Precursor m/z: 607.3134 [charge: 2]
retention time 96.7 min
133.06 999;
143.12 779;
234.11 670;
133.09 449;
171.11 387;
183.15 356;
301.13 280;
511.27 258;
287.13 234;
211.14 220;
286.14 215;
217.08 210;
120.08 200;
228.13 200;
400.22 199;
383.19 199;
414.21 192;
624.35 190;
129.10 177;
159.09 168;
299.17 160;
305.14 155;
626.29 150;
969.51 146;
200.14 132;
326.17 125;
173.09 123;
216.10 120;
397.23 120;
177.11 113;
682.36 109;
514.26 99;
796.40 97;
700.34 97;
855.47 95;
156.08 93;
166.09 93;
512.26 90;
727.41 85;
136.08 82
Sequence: GIDPIWNIATN
Est. probability: 99%
PTMs: none | Elemental formula: C55H84N14O17 | Share of listed intensity explained: 80% | Bonds covered: 8 of 10 | Cleavage: one end was not made by the enzyme | Order taken from the database: G1-I2, I5-W6
Peak annotations:
133.06 999 = y1;
143.12 779 = a2;
234.11 670 = y2;
133.09 449 = unassigned;
171.11 387 = b2;
183.15 356 = PI-CO internal;
301.13 280 = WN internal;
511.27 258 = PIWN internal;
287.13 234 = y3-H2O;
211.14 220 = PI internal;
286.14 215 = b3;
217.08 210 = y2-NH3;
120.08 200 = unassigned;
228.13 200 = NI internal;
400.22 199 = y4-H2O;
383.19 199 = b4;
414.21 192 = IWN internal;
624.35 190 = PIWNI internal;
129.10 177 = unassigned;
159.09 168 = imm(W);
299.17 160 = NIA internal;
305.14 155 = y3;
626.29 150 = unassigned;
969.51 146 = unassigned;
200.14 132 = NI-CO internal;
326.17 125 = IDP internal;
173.09 123 = AT internal;
216.10 120 = y2-H2O;
397.23 120 = PIW internal;
177.11 113 = unassigned;
682.36 109 = b6;
514.26 99 = y5-H2O;
796.40 97 = b7;
700.34 97 = y6-H2O;
855.47 95 = unassigned;
156.08 93 = unassigned;
166.09 93 = unassigned;
512.26 90 = unassigned;
727.41 85 = unassigned;
136.08 82 = unassigned

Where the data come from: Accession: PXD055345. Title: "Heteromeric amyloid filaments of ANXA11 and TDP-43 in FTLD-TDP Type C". Organism(s): Homo sapiens. Conditions of this sample: material: prefrontal cortex, sarkosyl-insoluble filament extract; clinical group: FTLD-TDP type C; extract: sarkosyl-insoluble, chymotrypsin digest; fraction: 1. Proteolytic enzyme: chymotrypsin. Instrument: Q Exactive Plus, HCD.